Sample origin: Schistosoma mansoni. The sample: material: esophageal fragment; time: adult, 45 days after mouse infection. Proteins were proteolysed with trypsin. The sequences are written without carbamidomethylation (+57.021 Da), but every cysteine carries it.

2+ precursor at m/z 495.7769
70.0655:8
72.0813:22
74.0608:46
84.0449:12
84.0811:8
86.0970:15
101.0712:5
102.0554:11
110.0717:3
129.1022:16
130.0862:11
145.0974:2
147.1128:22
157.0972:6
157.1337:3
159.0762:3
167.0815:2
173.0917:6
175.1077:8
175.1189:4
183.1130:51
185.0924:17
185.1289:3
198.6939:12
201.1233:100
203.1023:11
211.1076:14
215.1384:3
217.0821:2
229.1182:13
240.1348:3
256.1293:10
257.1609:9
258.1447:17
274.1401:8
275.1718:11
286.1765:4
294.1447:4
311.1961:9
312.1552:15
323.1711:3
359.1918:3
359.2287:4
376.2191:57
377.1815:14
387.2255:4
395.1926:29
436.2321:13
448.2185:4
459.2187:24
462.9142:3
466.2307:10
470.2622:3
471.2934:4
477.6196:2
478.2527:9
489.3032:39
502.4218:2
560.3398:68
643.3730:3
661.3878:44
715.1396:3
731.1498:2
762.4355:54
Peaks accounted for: 147.1128 y1, 275.1718 y2, 376.2191 y3, 489.3032 y4, 560.3398 y5, 661.3878 y6, 762.4355 y7, 229.1182 b2, 129.1022 y1-H2O, 130.0862 y1-NH3, 257.1609 y2-H2O, 258.1447 y2-NH3, 359.1918 y3-NH3, 471.2934 y4-H2O, 643.3730 y6-H2O, 211.1076 b2-H2O, 312.1552 b3-H2O, 102.0554 a1, 201.1233 a2, 145.0974 TA-CO internal, 157.1337 AI-CO internal, 173.0917 TA internal, 175.1077 TT-CO internal, 185.0924 TT-H2O internal, 185.1289 AI internal, 203.1023 TT internal, 215.1384 IT internal, 256.1293 TTA-H2O internal, 274.1401 TTA internal, 286.1765 TAI internal, 387.2255 TTAI internal, 72.0813 immonium V, 74.0608 immonium T, 84.0449 immonium E-H2O, 84.0811 immonium K-NH3, 86.0970 immonium L/I, 101.0712 immonium Q
Proposed peptides:
#1 EVTTAITQK 0.99
PTMs: none | Theoretical neutral mass: 989.5393 Da | Precursor error: -0.1 ppm | Matched intensity: 75% | Protein match: 60S ribosomal protein L7a (A0A3Q0KV34) | Location: 167-175 | Protein's organism: Schistosoma mansoni | Neutral mass: 989.539 Da